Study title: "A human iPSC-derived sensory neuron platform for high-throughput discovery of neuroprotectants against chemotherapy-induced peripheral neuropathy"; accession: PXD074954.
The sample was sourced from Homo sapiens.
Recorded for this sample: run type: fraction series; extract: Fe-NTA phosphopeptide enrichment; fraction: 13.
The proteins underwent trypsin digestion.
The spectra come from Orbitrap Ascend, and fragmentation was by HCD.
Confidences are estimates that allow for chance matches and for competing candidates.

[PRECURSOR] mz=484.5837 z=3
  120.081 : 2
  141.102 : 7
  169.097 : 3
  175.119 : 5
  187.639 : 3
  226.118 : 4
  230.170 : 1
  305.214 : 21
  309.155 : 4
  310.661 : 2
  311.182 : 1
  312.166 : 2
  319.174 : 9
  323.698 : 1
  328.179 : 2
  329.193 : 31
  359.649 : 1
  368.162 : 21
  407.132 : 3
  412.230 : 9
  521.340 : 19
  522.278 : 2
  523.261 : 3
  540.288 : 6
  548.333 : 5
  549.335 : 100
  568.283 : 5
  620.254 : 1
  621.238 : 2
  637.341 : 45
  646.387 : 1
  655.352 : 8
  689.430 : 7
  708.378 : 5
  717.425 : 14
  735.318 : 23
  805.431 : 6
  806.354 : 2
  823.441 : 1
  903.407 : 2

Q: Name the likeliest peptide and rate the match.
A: [TMTpro]-PFPAPQT[Phospho]PGR
Certainty: 99%
Not ruled out: none

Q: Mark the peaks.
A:
imm(F): 120.081
internal-PA-CO: 141.102
internal-PA: 169.097
y1: 175.119
internal-PQ: 226.118
cleaved tag: 305.214
y3-H2O: 311.182
y3-NH3: 312.166
y6-H3PO4++: 319.174
y3: 329.193
y6-NH3++: 359.649
y6++: 368.162
internal-PQT[Phospho]: 407.132
y4-H3PO4: 412.230
a2: 521.340
y5-H3PO4: 540.288
b2: 549.335
y5-H2O: 620.254
y5-NH3: 621.238
y6-H3PO4: 637.341
b3: 646.387
a4: 689.430
y7-H3PO4: 708.378
b4: 717.425
y6: 735.318
y8-H3PO4: 805.431
y7: 806.354
y8: 903.407

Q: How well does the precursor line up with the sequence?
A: With a calculated m/z of 484.5838, the error comes to -0.1 ppm.

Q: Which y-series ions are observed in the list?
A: y1, y3, y6, y7 and y8.